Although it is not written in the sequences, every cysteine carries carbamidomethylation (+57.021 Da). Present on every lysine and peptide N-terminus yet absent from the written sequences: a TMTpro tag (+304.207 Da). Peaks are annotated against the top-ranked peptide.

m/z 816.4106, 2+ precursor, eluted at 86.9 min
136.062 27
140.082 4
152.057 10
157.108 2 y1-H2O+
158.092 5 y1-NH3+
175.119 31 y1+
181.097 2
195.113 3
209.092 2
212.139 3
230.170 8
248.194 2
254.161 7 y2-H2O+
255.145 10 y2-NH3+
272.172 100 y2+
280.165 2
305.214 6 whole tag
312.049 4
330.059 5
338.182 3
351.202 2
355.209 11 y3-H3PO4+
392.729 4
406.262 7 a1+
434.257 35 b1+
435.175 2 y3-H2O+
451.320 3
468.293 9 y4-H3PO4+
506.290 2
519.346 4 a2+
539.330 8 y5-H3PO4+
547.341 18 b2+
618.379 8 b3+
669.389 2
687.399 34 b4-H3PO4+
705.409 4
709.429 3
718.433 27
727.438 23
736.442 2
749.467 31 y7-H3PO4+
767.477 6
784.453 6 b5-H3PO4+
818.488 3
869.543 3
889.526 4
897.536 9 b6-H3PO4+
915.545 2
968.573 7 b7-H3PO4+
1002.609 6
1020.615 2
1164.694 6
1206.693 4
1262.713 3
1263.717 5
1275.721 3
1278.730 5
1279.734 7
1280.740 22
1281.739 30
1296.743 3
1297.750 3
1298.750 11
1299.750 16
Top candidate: ELAS[Phospho]PLALT[Phospho]PR
ID confidence: 0.99
Modifications: phosphorylation on S4 and phosphorylation on T9; Error: +0.6 ppm; Matched intensity: 54%; Cleavages seen: 5 of 10; Protein: Nuclear pore membrane glycoprotein 210 (Nup210, Q9QY81); Residues: 1836-1846; Species: Mus musculus

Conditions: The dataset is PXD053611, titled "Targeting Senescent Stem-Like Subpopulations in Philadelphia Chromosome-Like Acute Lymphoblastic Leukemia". Material from Mus musculus was analysed. The study looks for mechanisms of therapeutic escape in CRLF2-rearranged Ph-like acute lymphoblastic leukemia patient-derived xenografts treated in vivo with the JAK inhibitor ruxolitinib. Leukemia cells harvested at five treatment timepoints from two xenograft models were combined in one TMT16 phosphoproteomics pool. The pool was fractionated, and each run is one fraction. The sample: run type: fraction series; material: leukemia cells from xenograft; health: CRLF2-rearranged Ph-like B-cell acute lymphoblastic leukemia; treatment: ruxolitinib in vivo; extract: TiO2 phosphopeptide enrichment; mixed channels: ruxolitinib 0, 3, 7, 28, 56 days in two xenograft models; fraction: 2. The proteins underwent trypsin digestion. How were the spectra acquired? On Q Exactive HF, using HCD.